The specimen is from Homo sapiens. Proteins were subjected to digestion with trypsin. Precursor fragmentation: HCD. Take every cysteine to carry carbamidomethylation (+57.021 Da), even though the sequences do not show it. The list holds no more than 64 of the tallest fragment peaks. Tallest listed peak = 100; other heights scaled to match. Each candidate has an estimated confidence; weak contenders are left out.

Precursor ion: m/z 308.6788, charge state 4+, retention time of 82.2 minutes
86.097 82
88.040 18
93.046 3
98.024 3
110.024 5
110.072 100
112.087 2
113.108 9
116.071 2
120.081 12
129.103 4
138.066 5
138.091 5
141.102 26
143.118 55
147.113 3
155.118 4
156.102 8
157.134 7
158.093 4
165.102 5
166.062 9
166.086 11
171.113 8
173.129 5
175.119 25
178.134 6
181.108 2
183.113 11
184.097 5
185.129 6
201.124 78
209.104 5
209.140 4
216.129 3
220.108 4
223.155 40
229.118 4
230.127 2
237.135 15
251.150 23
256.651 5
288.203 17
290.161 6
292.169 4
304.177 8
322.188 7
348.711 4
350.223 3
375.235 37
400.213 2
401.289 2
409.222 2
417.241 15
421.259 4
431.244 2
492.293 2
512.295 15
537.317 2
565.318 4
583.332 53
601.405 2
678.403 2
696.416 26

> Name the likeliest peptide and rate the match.
* DLAVHIAHSLR	0.99

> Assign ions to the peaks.
175.119 y1, 288.203 y2, 375.235 y3, 512.295 y4, 256.651 y4 2+, 583.332 y5, 292.169 y5 2+, 696.416 y6, 348.711 y6 2+, 417.241 y7 2+, 229.118 b2, 158.093 y1-NH3, 565.318 y5-H2O, 678.403 y6-H2O, 88.040 a1, 201.124 a2, 304.177 precursor-H2O 4+, 143.118 internal AV-CO, 157.134 internal LA-CO, 171.113 internal AV, 181.108 internal AH-CO, 185.129 internal LA, 209.104 internal AH, 209.140 internal VH-CO, 223.155 internal HI-CO, 237.135 internal VH, 251.150 internal HI, 322.188 internal HIA, 409.222 internal IAHS, 421.259 internal LAVH, 86.097 Imm-L/I, 110.072 Imm-H, 112.087 Imm-R-NH3